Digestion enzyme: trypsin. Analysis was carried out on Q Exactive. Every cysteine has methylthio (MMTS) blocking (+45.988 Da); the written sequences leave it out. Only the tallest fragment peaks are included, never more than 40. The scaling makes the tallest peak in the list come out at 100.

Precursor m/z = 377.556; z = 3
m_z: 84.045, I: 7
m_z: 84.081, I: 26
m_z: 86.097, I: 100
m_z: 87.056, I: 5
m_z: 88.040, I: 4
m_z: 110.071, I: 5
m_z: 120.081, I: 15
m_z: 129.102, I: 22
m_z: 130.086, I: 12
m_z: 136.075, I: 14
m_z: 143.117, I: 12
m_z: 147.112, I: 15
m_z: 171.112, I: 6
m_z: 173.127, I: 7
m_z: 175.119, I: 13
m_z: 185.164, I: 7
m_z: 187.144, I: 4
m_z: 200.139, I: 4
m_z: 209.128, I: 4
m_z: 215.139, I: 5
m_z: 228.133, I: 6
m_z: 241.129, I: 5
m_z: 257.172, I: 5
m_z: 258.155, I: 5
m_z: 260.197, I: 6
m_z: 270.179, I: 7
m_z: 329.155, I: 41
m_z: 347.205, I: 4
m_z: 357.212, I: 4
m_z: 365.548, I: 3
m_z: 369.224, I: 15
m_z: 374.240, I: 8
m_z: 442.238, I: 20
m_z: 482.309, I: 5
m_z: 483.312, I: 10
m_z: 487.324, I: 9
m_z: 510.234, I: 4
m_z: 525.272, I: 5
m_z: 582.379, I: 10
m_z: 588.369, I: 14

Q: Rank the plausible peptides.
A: RGDLTTLNLK (prob. 99%)

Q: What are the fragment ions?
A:
86.10: imm(L/I)
329.16: b3
84.08: imm(K-NH3)
129.10: y1-H2O
442.24: b4
147.11: y1
588.37: y5
130.09: y1-NH3
487.32: y4
374.24: y3
260.20: y2
228.13: int. LN
525.27: b5-H2O
215.14: int. LT
87.06: imm(N)
187.14: int. LT-CO
357.21: y3-NH3
200.14: int. LN-CO
88.04: imm(D)